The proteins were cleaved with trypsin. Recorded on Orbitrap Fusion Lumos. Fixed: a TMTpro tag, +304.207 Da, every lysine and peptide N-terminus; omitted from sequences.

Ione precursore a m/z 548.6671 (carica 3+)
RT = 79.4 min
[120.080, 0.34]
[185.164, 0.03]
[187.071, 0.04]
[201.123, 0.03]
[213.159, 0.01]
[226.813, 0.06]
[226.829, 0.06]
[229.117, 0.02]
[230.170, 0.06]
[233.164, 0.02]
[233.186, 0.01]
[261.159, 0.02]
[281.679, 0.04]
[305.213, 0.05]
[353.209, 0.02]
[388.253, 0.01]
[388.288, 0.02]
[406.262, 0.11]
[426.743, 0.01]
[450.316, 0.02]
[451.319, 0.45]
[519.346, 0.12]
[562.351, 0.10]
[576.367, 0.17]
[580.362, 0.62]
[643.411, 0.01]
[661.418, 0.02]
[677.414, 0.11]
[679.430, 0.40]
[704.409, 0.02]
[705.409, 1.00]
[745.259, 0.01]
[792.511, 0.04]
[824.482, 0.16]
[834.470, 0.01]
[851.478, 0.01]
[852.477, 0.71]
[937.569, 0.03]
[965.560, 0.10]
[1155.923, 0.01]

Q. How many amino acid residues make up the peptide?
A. 9 residues in total.

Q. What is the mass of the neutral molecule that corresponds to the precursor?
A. The calculation (m/z − 1.00728) × 3 returns 1642.979 Da.

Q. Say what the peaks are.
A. 120.080: imm F, 185.164: IV-CO internal, 187.071: GE internal, 201.123: VE-CO internal, 213.159: IV internal, 229.117: VE internal, 233.164: FI-CO internal, 261.159: FI internal, 281.679: y2-H2O^2, 305.213: cleaved tag, 406.262: b1, 451.319: y1, 519.346: b2, 562.351: y2-H2O, 576.367: b3, 580.362: y2, 661.418: y3-H2O, 677.414: a4, 679.430: y3, 705.409: b4, 792.511: y4, 824.482: a5, 834.470: b5-H2O, 852.477: b5, 937.569: a6, 965.560: b6

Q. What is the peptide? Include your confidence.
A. TLGEFIVEK
Match confidence: near certain, 99%

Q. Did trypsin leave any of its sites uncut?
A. No missed sites.

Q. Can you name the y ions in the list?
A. y1, y2, y3 and y4.

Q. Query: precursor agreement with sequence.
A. Theoretical m/z 548.6670; mass error +0.2 ppm.